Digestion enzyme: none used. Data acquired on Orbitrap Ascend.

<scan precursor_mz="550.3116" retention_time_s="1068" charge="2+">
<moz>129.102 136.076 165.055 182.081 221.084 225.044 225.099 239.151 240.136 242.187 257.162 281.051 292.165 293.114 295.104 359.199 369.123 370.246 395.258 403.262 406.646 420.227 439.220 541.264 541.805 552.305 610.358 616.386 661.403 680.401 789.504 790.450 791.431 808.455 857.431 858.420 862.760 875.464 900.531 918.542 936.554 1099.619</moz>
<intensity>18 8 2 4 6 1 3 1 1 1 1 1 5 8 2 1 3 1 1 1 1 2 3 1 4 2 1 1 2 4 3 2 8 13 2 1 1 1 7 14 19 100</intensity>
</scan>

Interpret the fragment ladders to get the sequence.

A neutral mass of 1098.609 Da follows from the precursor at m/z 550.3116 with charge 2+.

y series, C-terminal residue first, counted from water plus a proton (19.018):
y1 182.081: +163.063 = Y
y3 439.220: +257.139 = tentatively E + K, or R + T, order unknown
y4 552.305: +113.085 = L/I
y5 680.401: +128.096 = K
y6 808.455: +128.054 = Q
y7 936.554: +128.099 = K
How far from the last y ion to MH+? 163.06 = Y

b fragments, read from the N-terminus, starting with one proton (1.007):
b2 292.165: +291.158 = tentatively K + Y, order unknown
b3 420.227: +128.062 = Q
b5 661.403: +241.176 = tentatively K + L/I, order unknown
b6 789.504: +128.101 = K
b7 918.542: +129.038 = E
Remainder from the last b ion to MH+ minus water: 163.06 = Y

Match = YKQKIKEY, mass (calc.) = 1098.607 Da. Note that the steps do not separate L from I.

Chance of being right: 99%
Matched peaks: 136.076 = imm. Y, 182.081 = y(1), 242.187 = int. KI, 257.162 = int. KQ, 292.165 = b(2), 293.114 = y(2)-H2O, 370.246 = int. QKI, 395.258 = b(6) 2+, 420.227 = b(3), 439.220 = y(3), 541.805 = precursor-NH3 2+, 552.305 = y(4), 661.403 = b(5), 680.401 = y(5), 789.504 = b(6), 790.450 = y(6)-H2O, 791.431 = y(6)-NH3, 808.455 = y(6), 900.531 = b(7)-H2O, 918.542 = b(7), 936.554 = y(7), 1099.619 = precursor